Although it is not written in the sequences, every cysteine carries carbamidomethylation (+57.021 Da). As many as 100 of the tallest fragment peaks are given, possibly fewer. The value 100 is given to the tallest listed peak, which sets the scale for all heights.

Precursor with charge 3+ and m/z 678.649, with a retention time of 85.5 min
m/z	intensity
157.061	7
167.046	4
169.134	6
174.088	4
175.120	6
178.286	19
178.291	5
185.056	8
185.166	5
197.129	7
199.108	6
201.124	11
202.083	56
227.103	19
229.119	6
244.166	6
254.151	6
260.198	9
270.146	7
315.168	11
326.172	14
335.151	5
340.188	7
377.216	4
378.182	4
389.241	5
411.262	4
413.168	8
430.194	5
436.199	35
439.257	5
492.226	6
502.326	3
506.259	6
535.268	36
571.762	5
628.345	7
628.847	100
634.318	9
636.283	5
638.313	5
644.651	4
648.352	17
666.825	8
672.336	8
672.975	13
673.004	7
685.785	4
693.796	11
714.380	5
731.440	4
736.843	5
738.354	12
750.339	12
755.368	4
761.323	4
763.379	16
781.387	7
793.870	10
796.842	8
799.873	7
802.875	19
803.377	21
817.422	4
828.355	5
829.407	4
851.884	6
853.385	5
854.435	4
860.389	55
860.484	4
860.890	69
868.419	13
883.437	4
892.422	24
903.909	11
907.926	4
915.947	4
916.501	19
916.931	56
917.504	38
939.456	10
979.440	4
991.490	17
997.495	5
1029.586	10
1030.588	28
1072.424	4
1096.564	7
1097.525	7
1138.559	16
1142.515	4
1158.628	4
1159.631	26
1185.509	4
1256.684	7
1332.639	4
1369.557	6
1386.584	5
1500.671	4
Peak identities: nothing assigned
Putative peptide: none found
Measured neutral mass: 2032.925 Da

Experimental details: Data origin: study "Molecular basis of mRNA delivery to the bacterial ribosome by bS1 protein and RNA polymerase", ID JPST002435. This one is from Escherichia coli. Conditions of this sample: fraction: peptide SEC fraction 9. The protease used was trypsin. Instrument: Orbitrap Fusion Lumos, HCD.